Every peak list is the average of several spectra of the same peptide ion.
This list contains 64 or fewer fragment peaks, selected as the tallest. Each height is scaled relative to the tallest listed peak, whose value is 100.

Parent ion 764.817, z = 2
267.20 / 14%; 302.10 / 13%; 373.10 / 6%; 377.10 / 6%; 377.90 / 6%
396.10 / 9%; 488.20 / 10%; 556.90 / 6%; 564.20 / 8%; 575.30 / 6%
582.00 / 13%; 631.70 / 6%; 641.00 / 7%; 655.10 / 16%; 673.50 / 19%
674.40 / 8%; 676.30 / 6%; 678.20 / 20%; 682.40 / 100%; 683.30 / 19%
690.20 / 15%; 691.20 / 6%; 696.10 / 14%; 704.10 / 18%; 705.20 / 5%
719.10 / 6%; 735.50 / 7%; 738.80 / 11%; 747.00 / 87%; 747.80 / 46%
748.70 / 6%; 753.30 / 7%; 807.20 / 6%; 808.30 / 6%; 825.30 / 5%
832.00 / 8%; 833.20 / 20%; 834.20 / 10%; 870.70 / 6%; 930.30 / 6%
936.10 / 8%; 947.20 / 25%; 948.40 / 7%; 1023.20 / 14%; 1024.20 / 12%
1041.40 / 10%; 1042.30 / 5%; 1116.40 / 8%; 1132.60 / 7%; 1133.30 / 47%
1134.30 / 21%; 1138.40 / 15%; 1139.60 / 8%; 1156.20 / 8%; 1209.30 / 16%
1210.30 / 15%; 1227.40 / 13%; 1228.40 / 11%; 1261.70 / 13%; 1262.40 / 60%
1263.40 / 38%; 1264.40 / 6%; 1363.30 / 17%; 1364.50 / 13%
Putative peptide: MAVADSEENWETF (confidence 99%)
Mods: none; Theoretical neutral mass: 1527.6188 Da; Protein's organism: Escherichia coli; Order not shown by the fragments: M1-V3
Ions assigned: 267.20: y2 | 302.10: b3 | 373.10: b4 | 396.10: y3 | 488.20: b5 | 564.20: y4-H2O | 575.30: b6 | 582.00: y4 | 676.30: a7 | 678.20: y5-H2O | 696.10: y5 | 704.10: b7 | 705.20: b7 isotope | 807.20: y6-H2O | 808.30: y6-NH3 | 825.30: y6 | 833.20: b8 | 834.20: b8 isotope | 930.30: b9-NH3 | 947.20: b9 | 1023.20: y8-H2O | 1024.20: y8-H2O isotope | 1041.40: y8 | 1042.30: y8 isotope | 1116.40: b10-NH3 | 1133.30: b10 | 1134.30: b10 isotope | 1156.20: y9 | 1209.30: y10-H2O | 1210.30: y10-H2O isotope | 1227.40: y10 | 1228.40: y10 isotope | 1262.40: b11 | 1263.40: b11 isotope | 1363.30: b12 | 1364.50: b12 isotope

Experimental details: The sample originates from Escherichia coli. Fragmentation used: CID. Fragment tolerance: 0.5 m/z.